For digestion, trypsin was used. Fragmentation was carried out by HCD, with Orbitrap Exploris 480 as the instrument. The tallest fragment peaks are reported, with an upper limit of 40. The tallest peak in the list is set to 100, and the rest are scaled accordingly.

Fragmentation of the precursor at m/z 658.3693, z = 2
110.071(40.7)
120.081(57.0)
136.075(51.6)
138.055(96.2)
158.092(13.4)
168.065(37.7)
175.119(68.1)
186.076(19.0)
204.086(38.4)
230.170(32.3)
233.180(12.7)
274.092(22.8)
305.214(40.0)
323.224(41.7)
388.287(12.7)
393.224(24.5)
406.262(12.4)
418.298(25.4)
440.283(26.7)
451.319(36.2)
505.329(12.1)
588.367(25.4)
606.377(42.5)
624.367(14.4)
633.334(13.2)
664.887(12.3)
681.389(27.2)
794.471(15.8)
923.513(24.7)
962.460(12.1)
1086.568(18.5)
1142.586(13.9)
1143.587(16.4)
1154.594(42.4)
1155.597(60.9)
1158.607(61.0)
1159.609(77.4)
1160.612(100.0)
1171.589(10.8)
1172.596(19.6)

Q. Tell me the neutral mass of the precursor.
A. 1314.724 Da; that is (m/z − 1.00728) times 2.

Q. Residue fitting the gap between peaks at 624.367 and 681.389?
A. Difference 57.022, in line with glycine (G) (residue mass 57.021).

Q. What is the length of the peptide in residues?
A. 9 residues in total.

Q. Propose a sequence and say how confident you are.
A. [TMTpro]-TAFGIEFAR
Certainty: 0.99
Also possible: n/a

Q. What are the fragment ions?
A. y1 at 175.12, y3 at 393.22, b1 at 406.26, b3 at 624.37, b4 at 681.39, b5 at 794.47, b6 at 923.51, y1-NH3 at 158.09, immonium F at 120.08, tag ion at 305.21